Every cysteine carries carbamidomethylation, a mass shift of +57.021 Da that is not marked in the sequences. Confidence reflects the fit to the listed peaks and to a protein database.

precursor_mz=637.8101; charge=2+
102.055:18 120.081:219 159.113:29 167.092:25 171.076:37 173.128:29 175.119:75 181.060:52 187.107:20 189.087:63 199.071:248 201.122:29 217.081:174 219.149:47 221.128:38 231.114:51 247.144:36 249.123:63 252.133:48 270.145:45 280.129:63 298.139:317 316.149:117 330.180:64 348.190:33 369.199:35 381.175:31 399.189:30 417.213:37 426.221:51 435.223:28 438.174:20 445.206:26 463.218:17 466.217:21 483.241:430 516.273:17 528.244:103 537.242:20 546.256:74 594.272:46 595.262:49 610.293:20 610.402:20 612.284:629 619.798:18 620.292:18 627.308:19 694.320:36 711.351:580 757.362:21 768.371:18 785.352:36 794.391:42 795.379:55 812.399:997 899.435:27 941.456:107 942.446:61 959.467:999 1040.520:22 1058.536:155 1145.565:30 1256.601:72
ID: no confident match

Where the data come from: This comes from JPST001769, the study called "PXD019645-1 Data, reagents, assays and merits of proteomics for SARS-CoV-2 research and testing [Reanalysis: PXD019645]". Cell line proteomes, likely fractionated for deep coverage and in part stable isotope labelled; LC-MS/MS on Orbitrap Fusion Lumos; reprocessed with MaxQuant. Proteins were digested with trypsin. Mass spectrometer used: Orbitrap Fusion Lumos.